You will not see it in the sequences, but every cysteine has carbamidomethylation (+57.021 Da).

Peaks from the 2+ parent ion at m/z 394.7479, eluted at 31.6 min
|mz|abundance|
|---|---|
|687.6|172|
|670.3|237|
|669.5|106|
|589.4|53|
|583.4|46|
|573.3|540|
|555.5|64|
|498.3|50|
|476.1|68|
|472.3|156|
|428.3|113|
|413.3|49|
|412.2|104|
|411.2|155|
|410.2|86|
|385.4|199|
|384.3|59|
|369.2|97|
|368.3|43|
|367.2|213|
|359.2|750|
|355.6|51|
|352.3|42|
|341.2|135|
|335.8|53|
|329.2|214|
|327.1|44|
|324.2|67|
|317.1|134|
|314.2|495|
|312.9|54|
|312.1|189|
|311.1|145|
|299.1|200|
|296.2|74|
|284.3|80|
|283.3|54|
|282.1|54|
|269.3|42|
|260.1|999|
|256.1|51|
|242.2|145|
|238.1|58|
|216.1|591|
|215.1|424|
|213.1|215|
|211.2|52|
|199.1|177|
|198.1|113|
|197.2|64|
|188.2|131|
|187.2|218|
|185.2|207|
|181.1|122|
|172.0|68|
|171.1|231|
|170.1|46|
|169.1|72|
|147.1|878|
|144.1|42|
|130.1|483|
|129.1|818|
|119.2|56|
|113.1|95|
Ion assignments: y_1+ +K = 147.1; y_2+ +L = 260.1; y_3+ +V = 359.2; y_4+ +I = 472.3; y_5+ +T = 573.3; y_6+ +N = 687.6; b_2+ +TN = 216.1; b_3+ +T = 317.1; y_1-H2O+ = 129.1; y_2-H2O+ = 242.2; y_3-H2O+ = 341.2; y_5-H2O+ = 555.5; y_6-NH3+ = 670.3; b_2-H2O+ = 198.1; b_2-NH3+ = 199.1; b_3-H2O+ = 299.1
Proposed sequence: TNTIVLK
Match probability: 99%
Mods: none | Formula: C35H65N9O11 | Monoisotopic mass: 787.4804 Da | Precursor mass error: +1.1 ppm | Matched intensity: 52% | Cleavages seen: 6 of 6 | Measured neutral mass: 787.481 Da | Residues whose order the peaks leave open: none

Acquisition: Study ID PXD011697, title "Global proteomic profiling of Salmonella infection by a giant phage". Origin (species): Salmonella phage SPN3US. Protease: trypsin. Data were collected on Orbitrap Fusion Lumos. The fragment scans are low resolution (about ±0.5 m/z).